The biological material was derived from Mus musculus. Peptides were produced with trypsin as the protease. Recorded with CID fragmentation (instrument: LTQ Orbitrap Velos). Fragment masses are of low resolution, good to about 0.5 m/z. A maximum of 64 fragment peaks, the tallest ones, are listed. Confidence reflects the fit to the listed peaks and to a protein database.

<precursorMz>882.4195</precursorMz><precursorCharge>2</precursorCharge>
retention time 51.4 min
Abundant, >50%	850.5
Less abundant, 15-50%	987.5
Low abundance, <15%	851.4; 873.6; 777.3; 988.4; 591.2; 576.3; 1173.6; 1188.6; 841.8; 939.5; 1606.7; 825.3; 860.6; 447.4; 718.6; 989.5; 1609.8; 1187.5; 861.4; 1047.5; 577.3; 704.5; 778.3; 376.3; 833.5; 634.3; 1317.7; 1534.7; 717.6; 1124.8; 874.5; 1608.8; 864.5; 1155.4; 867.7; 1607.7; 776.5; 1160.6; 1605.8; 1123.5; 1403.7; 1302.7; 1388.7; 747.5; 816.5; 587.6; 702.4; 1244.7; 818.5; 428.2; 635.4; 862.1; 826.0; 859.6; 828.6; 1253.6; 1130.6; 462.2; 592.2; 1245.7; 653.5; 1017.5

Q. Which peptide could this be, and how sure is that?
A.
#1 C[+125.0477]AQYWPQQEEK[+229.1629] | 0.98

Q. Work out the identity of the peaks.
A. y1 at 376.3, b4 at 591.2, b4 iso1 at 592.2, y3 at 634.3, b5 at 777.3, b5 iso1 at 778.3, parent-H2O++ at 873.6, y6 at 987.5, y6 iso1 at 988.4, y7-H2O at 1155.4, y7 at 1173.6

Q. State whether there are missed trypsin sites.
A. None present.